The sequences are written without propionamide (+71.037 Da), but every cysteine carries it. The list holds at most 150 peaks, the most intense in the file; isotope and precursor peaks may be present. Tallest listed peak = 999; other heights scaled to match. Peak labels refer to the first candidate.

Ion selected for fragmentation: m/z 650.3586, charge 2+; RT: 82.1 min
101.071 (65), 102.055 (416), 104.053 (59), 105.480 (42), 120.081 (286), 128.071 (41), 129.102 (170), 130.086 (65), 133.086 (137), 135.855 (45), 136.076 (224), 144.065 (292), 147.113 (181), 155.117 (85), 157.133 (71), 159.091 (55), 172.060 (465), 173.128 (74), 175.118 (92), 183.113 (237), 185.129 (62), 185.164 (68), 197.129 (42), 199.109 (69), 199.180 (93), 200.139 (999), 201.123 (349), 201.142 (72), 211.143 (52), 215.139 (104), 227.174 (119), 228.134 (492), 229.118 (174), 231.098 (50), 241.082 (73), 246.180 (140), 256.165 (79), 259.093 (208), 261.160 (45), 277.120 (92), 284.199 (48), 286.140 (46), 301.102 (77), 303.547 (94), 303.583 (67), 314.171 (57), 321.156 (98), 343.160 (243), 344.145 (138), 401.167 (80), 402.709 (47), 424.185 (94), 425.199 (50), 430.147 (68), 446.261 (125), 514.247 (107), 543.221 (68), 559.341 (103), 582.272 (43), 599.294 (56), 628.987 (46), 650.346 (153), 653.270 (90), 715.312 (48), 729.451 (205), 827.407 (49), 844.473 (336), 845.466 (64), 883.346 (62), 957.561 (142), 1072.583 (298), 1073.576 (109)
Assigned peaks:
y1 +K	147.113
y2 +V	246.180
y4 +AE	446.261
y5 +I	559.341
y7 +GI	729.451
y8 +D	844.473
y9 +L	957.561
y10 +D	1072.583
b2 +NL	228.134
b3 +D	343.160
y1-H2O	129.102
y1-NH3	130.086
a2	200.139
int(LDG)	286.140
int(IAE)	314.171
int(DLD)	344.145
int(DLDG)	401.167
imm. E	102.055
a2 13C	201.142
ID: NLDLDGIIAEVK (more likely than not, 80%); alternatively DLNLDGIIAEVK (less likely, 15%)
Precursor neutral mass: 1298.703 Da

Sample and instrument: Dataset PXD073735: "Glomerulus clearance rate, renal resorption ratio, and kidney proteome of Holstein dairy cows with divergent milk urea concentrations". Sample organism: Bos taurus. Sample conditions: strain: German Holstein; material: kidney cortex and medulla; medium: total mixed ration, 15% crude protein. The protease used was trypsin. Acquisition was done on Q Exactive HF.